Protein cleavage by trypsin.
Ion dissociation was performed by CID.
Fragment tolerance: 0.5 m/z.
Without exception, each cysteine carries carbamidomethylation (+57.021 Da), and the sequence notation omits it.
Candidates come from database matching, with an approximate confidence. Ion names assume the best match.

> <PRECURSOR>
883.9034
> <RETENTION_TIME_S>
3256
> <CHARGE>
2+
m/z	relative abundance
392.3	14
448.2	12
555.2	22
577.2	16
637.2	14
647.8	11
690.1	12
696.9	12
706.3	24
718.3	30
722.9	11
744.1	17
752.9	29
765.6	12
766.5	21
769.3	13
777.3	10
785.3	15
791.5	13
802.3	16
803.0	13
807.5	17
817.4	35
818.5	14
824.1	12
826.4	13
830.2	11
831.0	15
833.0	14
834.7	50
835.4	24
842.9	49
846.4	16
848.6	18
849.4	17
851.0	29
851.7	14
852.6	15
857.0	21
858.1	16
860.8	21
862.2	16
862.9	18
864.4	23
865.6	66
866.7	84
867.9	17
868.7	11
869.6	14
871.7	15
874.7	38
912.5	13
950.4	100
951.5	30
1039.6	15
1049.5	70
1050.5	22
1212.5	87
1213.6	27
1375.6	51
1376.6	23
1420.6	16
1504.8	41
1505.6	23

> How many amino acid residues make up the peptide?
Number of residues: 14.

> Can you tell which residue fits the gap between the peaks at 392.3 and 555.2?
Measured gap 162.9 versus residue mass 163.1: a match to tyrosine (Y).

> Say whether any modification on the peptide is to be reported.
Negative.

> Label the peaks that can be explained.
- 448.2: y4
- 577.2: y5 +E
- 706.3: y6 +E
- 835.4: y7 +E
- 950.4: y8 +D
- 1049.5: y9 +V
- 1212.5: y10 +Y
- 1375.6: y11 +Y
- 1504.8: y12 +E
- 752.9: y12(2+)
- 392.3: b3 +YVE
- 555.2: b4 +Y
- 718.3: b5 +Y
- 817.4: b6 +V
- 1420.6: b11
- 874.7: precursor-H2O(2+)
- 818.5: b6 isotope
- 951.5: y8 isotope
- 1050.5: y9 isotope
- 1213.6: y10 isotope
- 1376.6: y11 isotope
- 1505.6: y12 isotope

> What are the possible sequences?
YVEYYVDEEETSLK, almost certain

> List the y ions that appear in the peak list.
y4, y5, y6, y7, y8, y9, y10, y11 and y12.

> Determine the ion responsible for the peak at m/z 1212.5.
mz=1212.5; ion=y10; description=the last 10 residues (YVDEEETSLK), charge 1+

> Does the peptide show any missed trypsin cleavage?
No site was missed.

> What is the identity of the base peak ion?
m/z 950.4 = y8; the last 8 residues (DEEETSLK), charge 1+.